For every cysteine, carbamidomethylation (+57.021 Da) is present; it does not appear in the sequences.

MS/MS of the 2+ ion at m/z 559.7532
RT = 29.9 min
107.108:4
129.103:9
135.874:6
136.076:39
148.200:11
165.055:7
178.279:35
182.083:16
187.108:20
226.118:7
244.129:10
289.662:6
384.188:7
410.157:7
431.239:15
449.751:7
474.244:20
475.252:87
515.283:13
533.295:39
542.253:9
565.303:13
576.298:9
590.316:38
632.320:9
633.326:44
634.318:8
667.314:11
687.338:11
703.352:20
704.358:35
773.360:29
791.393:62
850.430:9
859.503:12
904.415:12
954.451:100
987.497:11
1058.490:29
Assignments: c9 at 954.45 | c4 at 475.25 | c8 at 791.39 | c6 at 633.33 | immonium Y at 136.08 | c7 at 704.36 | z7 at 773.36 | a2 at 187.11 | c7-H at 703.35 | c4-H at 474.24 | y1 at 182.08 | y8 at 904.42 | b7 at 687.34 | int(DK) at 244.13 | c5 at 576.30 | b5-NH3 at 542.25
Proposed sequence: DVDKTGASYY - 99%
Mods: none
Matched intensity: 63%
Bond coverage: 8 of 9
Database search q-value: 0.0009
Protein match: Eukaryotic translation initiation factor 2A (EIF2A, Q9BY44)
Location: 242-251
Protein's organism: Homo sapiens
Neutral mass: 1117.492 Da

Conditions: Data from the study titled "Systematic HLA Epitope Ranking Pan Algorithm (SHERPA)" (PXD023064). The sample derives from Homo sapiens. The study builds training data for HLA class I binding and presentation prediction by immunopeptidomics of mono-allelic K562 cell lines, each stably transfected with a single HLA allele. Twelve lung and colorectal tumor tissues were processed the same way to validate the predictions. The peptides went into the measurement without being digested by a protease. The measurements used Orbitrap Fusion Lumos as the mass spectrometer and EThcD for fragmentation.